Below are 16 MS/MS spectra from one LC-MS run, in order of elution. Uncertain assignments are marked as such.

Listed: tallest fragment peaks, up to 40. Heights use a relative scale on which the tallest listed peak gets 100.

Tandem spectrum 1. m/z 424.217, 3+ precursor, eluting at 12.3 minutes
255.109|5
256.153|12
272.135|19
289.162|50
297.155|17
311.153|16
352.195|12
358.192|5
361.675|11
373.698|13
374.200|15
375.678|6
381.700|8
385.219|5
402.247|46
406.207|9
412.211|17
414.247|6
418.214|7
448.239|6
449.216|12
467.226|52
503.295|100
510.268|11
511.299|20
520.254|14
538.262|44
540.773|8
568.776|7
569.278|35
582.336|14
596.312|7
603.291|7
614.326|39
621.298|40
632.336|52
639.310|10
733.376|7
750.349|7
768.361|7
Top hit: no confident match

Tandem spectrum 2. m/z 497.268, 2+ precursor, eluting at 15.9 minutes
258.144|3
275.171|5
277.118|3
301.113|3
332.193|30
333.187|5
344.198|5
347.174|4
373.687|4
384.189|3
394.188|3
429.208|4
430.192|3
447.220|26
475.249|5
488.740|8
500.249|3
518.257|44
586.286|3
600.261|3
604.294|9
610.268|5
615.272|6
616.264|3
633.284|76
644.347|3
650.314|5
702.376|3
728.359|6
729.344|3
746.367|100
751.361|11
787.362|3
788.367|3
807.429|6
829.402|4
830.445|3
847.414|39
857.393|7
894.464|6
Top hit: VSSM[Oxidation]LEAIK
Estimated confidence: very weak
Marked peaks: b8 (847.414), y8 (894.464), y7 (807.429), b8-18 (829.402), y6-18 (702.376)

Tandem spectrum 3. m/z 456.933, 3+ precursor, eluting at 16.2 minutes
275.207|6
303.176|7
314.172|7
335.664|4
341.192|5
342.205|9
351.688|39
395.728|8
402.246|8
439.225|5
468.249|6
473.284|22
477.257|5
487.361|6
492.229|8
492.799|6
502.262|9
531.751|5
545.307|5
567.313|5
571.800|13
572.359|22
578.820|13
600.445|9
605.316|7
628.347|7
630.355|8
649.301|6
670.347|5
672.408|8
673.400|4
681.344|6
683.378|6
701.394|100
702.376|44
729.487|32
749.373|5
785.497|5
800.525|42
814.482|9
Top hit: IVGDGIAIKPSGNK
Estimated confidence: strong
Mods: none | Elemental formula: C60H105N17O19 | Theoretical neutral mass: 1367.7773 Da | Stretches of unproven order: G3-D4, G5-I6, A7-I8, P10-K14
Marked peaks: y12^2 (578.820), y8 (814.482), y5 (502.262), y6 (630.355), y13^2 (628.347), y10^2 (492.799)

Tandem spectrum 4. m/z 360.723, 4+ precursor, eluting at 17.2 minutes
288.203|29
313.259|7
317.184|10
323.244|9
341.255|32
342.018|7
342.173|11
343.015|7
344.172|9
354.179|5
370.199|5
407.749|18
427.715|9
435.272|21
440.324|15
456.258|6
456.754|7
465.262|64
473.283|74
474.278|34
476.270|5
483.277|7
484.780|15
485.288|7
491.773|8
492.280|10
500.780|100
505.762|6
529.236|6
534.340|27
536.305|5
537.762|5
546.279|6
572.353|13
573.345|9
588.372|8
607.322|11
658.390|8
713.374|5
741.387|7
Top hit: no peptide assigned

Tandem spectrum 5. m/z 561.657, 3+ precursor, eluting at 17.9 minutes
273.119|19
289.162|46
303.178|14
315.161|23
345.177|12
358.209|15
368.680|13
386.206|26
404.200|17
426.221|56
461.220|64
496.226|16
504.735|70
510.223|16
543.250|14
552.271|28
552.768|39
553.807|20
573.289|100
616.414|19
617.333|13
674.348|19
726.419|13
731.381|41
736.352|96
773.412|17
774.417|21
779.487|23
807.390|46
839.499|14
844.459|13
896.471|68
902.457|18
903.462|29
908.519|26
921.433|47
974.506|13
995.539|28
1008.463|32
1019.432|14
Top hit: IVKQEQILNSNIAGR
Estimated confidence: strong
Mods: none | Elemental formula: C72H127N23O23 | Theoretical neutral mass: 1681.9475 Da | Stretches of unproven order: I1-Q6, S10-I12, A13-R15
Marked peaks: y7 (731.381), y3 (303.178), b7 (839.499), y6 (617.333), y8 (844.459), b6 (726.419)

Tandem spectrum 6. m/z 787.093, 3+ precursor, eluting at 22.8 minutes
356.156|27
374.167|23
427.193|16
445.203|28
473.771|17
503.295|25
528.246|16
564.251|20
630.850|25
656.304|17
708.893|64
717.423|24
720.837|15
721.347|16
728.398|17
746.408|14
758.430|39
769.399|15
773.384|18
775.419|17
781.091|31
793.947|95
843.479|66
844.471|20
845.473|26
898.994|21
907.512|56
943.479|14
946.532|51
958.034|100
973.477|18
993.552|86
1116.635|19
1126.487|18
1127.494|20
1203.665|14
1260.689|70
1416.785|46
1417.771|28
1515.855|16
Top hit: TGSQATQVAVGVGSGITQTINNKK
Estimated confidence: very strong
Mods: none | Elemental formula: C98H171N31O36 | Theoretical neutral mass: 2358.2503 Da | Stretches of unproven order: T1-Q4, G11-V12, G15-I16, T19-I20, N21-K24
Marked peaks: y19^2 (958.034), y16^2 (793.947), y20^2 (993.552), y12 (1260.689), y17^2 (843.479), y14^2 (708.893), y18^2 (907.512), y8 (946.532), y14 (1416.785), y15^2 (758.430), parent-18^3 (781.091), b5 (445.203), b4-18 (356.156), y7 (845.473), y12^2 (630.850), y4 (503.295), y6 (717.423), b4 (374.167), y18-17^2 (898.994), y10 (1116.635), b8 (773.384), y8^2 (473.771), b7-18 (656.304), b6-18 (528.246), b5-18 (427.193), y15 (1515.855), b10 (943.479), y11 (1203.665)

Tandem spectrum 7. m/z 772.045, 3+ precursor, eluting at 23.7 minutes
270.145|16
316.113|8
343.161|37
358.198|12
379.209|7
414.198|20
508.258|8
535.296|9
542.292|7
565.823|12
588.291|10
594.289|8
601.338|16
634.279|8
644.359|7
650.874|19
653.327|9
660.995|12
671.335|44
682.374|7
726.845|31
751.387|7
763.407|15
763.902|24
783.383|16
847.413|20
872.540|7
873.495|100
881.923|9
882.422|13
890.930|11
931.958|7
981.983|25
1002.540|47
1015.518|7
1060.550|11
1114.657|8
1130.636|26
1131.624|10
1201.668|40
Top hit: SGM[Oxidation]HQDVPKEDVIIQSVTVSE
Estimated confidence: weak
Marked peaks: int(QDV) (343.161), b13^2 (726.845), b18-18^2 (981.983), y14-17^2 (763.902), b15^2 (847.413), b14^2 (783.383), y14-18^2 (763.407), b16-17^2 (882.422), b16^2 (890.930), b16-18^2 (881.923), b17-17^2 (931.958), int(PKEDVI) (682.374)

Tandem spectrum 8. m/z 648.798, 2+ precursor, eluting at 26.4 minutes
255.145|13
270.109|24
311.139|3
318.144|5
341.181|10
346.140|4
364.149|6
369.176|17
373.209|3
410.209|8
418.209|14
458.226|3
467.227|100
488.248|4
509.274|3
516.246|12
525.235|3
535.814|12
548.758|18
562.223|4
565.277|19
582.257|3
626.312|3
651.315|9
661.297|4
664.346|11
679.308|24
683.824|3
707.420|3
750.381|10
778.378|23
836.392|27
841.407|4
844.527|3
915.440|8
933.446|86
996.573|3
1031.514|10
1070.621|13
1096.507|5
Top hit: M[Oxidation]TPSDLAFDQR
Estimated confidence: strong
Mods: oxidation on M1 | Elemental formula: C54H85N15O20S | Theoretical neutral mass: 1295.5816 Da | Stretches of unproven order: M1-P3, S4-L6, D9-R11
Marked peaks: y8-18^2 (467.227), y8-18 (933.446), y4 (565.277), b4-64 (369.176), y3 (418.209), y9-17^2 (516.246), a3 (318.144), b3 (346.140), b6 (661.297)

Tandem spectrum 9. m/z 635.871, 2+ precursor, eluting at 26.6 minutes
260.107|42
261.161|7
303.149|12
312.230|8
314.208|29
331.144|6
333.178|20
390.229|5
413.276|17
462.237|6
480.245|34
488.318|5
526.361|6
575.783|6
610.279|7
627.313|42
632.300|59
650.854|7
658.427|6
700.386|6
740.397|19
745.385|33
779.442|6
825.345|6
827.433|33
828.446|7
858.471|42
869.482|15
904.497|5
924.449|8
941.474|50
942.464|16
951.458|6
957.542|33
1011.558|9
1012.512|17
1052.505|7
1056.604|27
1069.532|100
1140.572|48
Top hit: TIVVILPSSGER
Estimated confidence: strong
Mods: none | Elemental formula: C56H99N15O18 | Theoretical neutral mass: 1269.7293 Da | Stretches of unproven order: T1-I2, P7-R12
Marked peaks: y6 (632.300), y8 (858.471), y9 (957.542), y7 (745.385), b3 (314.208), y10 (1056.604), b4 (413.276), int(IVV) (312.230), b5 (526.361)

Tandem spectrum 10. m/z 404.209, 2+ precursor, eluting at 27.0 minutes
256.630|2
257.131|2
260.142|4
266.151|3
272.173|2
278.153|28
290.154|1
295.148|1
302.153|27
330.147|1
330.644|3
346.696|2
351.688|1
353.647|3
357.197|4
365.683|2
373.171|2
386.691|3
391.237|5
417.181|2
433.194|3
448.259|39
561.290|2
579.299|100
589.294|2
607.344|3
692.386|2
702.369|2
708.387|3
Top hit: DFGPLMK
Estimated confidence: very weak
Marked peaks: y2 (278.153), y3 (391.237), y2-18 (260.142), y6 (692.386), b4 (417.181), y6^2 (346.696)

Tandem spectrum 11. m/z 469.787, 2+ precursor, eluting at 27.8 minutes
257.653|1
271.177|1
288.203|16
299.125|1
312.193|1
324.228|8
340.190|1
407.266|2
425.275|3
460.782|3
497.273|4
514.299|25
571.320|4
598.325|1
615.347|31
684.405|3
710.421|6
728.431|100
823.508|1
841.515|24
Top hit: LPGGGPLLSK
Estimated confidence: weak
Marked peaks: y8 (728.431), int(PLL) (324.228), y8-18 (710.421), parent-18^2 (460.782)

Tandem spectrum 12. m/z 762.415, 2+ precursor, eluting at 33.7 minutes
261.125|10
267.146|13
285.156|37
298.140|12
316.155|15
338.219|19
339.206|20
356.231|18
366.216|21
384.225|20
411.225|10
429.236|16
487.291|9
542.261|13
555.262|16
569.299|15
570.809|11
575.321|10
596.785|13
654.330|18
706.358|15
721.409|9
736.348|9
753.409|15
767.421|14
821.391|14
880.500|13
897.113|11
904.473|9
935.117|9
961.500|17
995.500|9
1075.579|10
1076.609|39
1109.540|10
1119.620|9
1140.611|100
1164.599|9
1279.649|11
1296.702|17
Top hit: QVGVPYIIVFM[Oxidation]NK
Estimated confidence: very strong
Mods: oxidation on M11 | Elemental formula: C72H114N16O18S | Theoretical neutral mass: 1522.8218 Da | Stretches of unproven order: Q1-V2, P5-Y6, F10-K13
Marked peaks: y9 (1140.611), b3 (285.156), b4-18 (366.216), b4 (384.225), y5 (654.330), a4 (356.231), y11 (1296.702), y4 (555.262), parent-18^2 (753.409), y6 (767.421), b3-18 (267.146), y7 (880.500), y9^2 (570.809), int(PY) (261.125), int(PYII) (487.291)

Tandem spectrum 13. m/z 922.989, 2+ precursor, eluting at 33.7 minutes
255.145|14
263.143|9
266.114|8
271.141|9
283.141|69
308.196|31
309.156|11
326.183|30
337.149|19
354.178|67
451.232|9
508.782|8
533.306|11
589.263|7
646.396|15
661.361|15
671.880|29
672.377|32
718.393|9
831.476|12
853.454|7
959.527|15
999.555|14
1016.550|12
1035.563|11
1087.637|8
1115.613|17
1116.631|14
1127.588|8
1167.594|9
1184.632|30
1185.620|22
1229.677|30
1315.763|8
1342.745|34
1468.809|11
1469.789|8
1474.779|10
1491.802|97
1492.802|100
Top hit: C[Carbamidomethyl]PKLAM[Oxidation]PSLAVVKGDSR
Estimated confidence: very weak
Marked peaks: b11 (1184.632), y6 (661.361), y8 (831.476), b14 (1468.809), b11-17 (1167.594)

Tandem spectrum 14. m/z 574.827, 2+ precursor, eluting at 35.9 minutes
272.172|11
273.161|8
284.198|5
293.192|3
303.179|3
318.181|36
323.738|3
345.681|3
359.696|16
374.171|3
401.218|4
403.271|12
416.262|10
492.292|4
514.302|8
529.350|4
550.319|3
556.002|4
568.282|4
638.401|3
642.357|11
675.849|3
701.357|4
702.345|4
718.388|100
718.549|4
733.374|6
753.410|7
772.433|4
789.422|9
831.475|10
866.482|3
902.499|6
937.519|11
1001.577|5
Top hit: FGLIPEFIGR
Estimated confidence: moderate
Marked peaks: y6 (718.388), b3 (318.181), y6^2 (359.696), y7 (831.475), int(GLI) (284.198), y9 (1001.577), y4 (492.292), y6-17 (701.357), int(PEF) (374.171)

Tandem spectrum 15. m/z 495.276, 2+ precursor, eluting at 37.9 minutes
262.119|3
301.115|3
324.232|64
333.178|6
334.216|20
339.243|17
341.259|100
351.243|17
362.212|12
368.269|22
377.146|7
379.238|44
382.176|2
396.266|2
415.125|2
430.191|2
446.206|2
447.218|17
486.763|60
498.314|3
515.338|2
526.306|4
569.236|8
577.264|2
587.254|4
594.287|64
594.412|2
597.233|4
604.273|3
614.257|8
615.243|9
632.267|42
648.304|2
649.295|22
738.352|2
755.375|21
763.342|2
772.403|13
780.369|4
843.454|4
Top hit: no reliable match

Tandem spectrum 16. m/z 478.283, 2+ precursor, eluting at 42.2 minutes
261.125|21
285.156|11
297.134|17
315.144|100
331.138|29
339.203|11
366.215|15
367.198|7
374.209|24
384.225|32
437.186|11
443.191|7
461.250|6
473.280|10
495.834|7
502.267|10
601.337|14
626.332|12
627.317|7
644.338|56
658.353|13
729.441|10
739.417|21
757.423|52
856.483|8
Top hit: VVLATGNPGK
Estimated confidence: strong
Mods: none | Elemental formula: C42H74N12O13 | Theoretical neutral mass: 954.5498 Da | Stretches of unproven order: A4-K10
Marked peaks: y7 (644.338), y8 (757.423), y8-18 (739.417), y7-18 (626.332), y9 (856.483), y7-17 (627.317)

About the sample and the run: The sample was digested using trypsin. Tandem mass spectra were obtained on Orbitrap Exploris 480 by means of HCD fragmentation.